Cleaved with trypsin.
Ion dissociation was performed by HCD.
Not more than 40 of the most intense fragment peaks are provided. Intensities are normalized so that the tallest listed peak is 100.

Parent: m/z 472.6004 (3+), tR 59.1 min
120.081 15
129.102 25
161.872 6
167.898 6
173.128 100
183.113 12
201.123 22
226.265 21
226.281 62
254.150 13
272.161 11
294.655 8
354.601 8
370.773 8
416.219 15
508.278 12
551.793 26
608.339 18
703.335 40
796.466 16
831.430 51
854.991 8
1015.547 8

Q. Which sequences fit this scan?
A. TVLSAIKDENLGR, probability 0.99

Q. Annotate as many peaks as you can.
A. {"a2": 173.128, "b2-H2O": 183.113, "b2": 201.123, "int. LSA-H2O": 254.150, "int. LSA": 272.161, "y5 2+": 294.655, "y7 2+": 416.219, "y9 2+": 508.278, "y10 2+": 551.793, "y11 2+": 608.339, "y6": 703.335, "y7": 831.430, "y9": 1015.547}

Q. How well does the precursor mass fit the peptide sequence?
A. A theoretical m/z of 472.5999 puts the error at +1.0 ppm.